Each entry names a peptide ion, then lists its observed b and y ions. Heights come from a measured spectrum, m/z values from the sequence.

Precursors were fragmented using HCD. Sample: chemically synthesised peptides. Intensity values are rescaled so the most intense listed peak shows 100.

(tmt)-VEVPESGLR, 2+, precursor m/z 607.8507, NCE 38
175.119 100 y1; 288.203 5 y2; 329.239 50 b1; 329.680 1 y6²⁺; 345.224 7 y3;
432.257 78 y4; 458.281 89 b2; 557.350 76 b3; 561.299 2 y5; 654.402 3 b4;
658.352 27 y6; 757.420 22 y7; 783.445 19 b5; 870.477 5 b6; 886.463 21 y8;
927.498 17 b7; 1040.583 9 b8

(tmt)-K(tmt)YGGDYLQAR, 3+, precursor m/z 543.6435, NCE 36
175.119 35 y1; 246.156 4 y2; 294.218 14 b1²⁺; 374.215 3 y3; 375.749 6 b2²⁺;
404.260 4 b3²⁺; 432.771 3 b4²⁺; 487.299 4 y4; 490.284 100 b5²⁺; 571.816 62 b6²⁺;
587.428 2 b1; 628.358 39 b7²⁺; 650.362 40 y5; 692.387 28 b8²⁺; 727.906 12 b9²⁺;
765.389 3 y6; 879.432 12 y8; 979.561 3 b5; 1042.495 18 y9; 1142.625 3 b6;
1255.709 3 b7

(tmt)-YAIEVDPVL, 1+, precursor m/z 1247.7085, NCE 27
328.223 5 y3; 393.234 11 b1; 443.250 2 y4; 464.271 16 b2; 577.355 23 b3;
706.397 35 b4; 805.466 32 b5; 920.493 100 b6; 1017.545 3 b7; 1116.614 4 b8

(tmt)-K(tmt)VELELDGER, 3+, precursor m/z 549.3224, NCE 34
175.119 45 y1; 294.218 14 b1²⁺; 343.752 9 b2²⁺; 361.183 100 y3; 408.273 40 b3²⁺;
464.815 10 b4²⁺; 476.210 3 y4; 529.337 48 b5²⁺; 585.879 11 b6²⁺; 587.428 2 b1;
589.294 10 y5; 643.392 81 b7²⁺; 671.903 13 b8²⁺; 718.337 5 y6; 736.424 17 b9²⁺;
815.539 1 b3; 831.421 8 y7; 960.463 4 y8; 1057.666 1 b5; 1059.532 3 y9

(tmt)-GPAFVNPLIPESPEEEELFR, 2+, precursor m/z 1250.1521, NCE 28
175.119 5 y1; 287.192 4 b1; 322.187 1 y2; 435.271 4 y3; 455.282 5 b3;
564.314 4 y4; 602.350 13 b4; 693.357 4 y5; 701.418 25 b5; 815.461 36 b6;
822.399 4 y6; 912.514 2 b7; 1025.598 16 b8; 1048.495 4 y8; 1107.060 3 y19²⁺;
1135.527 10 y9; 1138.682 94 b9; 1361.622 100 y11; 1364.778 6 b11; 1451.810 2 b12;
1474.706 6 y12; 1587.790 1 y13; 1684.843 12 y14; 1798.886 5 y15; 1897.954 2 y16

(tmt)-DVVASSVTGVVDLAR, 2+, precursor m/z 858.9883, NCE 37
175.119 50 y1; 246.156 6 y2; 345.197 94 b1; 359.240 100 y3; 444.266 72 b2;
474.267 7 y4; 543.334 62 b3; 573.336 5 y5; 614.371 39 b4; 672.404 3 y6;
701.403 21 b5; 729.425 12 y7; 788.435 23 b6; 830.473 15 y8; 887.504 18 b7;
929.541 9 y9; 988.551 11 b8; 1016.573 15 y10; 1045.573 19 b9; 1103.605 35 y11;
1144.641 14 b10; 1174.643 49 y12; 1243.710 6 b11; 1273.711 37 y13; 1358.736 18 b12;
1372.779 32 y14; 1471.821 3 b13; 1542.858 5 b14